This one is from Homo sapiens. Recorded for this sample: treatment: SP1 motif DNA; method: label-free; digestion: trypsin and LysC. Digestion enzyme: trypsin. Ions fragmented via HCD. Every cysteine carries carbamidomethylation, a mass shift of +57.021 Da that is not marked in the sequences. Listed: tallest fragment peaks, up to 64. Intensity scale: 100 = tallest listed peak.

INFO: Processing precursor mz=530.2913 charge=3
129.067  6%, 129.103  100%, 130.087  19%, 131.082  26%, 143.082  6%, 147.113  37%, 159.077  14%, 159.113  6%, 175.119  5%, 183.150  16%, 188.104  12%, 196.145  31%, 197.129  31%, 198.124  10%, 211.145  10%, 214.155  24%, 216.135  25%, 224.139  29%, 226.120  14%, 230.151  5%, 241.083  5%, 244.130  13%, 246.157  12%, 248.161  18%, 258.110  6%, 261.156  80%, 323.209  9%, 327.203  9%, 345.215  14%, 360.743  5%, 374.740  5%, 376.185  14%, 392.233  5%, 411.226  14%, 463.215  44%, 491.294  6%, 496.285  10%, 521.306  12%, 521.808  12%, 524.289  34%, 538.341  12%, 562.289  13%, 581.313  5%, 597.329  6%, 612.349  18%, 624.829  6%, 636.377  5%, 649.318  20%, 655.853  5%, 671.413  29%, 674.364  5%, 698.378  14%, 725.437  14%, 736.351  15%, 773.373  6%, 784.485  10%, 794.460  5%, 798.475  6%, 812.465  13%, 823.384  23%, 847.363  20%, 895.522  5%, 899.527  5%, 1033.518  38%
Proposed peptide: QLVSKPLSSSVSN(+0.98)NK
Confidence: almost certain, 98%
Mods: deamidation on N13
Molecular formula: C67H117N19O25
Monoisotopic mass: 1587.8468 Da
Mass error: +3.3 ppm
Share of listed intensity explained: 63%
Bond coverage: 13 of 14
Source protein: YTH domain-containing protein 1 (YTHDC1, Q96MU7)
Location: 68-82
Neutral mass: 1587.852 Da
Fragment matches: 147.113 is y1; 261.156 is y2; 131.082 is y2^2; 376.185 is y3; 463.215 is y4; 562.289 is y5; 649.318 is y6; 736.351 is y7; 823.384 is y8; 1033.518 is y10; 581.313 is y11^2; 624.829 is y12^2; 674.364 is y13^2; 327.203 is b6^2; 129.103 is y1-H2O; 130.087 is y1-NH3; 244.130 is y2-NH3; 224.139 is b2-H2O; 323.209 is b3-H2O; 411.226 is b4-NH3; 538.341 is b5-H2O; 636.377 is b6-NH3; 374.740 is b7-H2O^2; 655.853 is b13-H2O^2; 214.155 is a2; 524.289 is parent-H2O^3; 183.150 is internal PL-CO; 198.124 is internal SK-H2O; 211.145 is internal PL; 216.135 is internal SK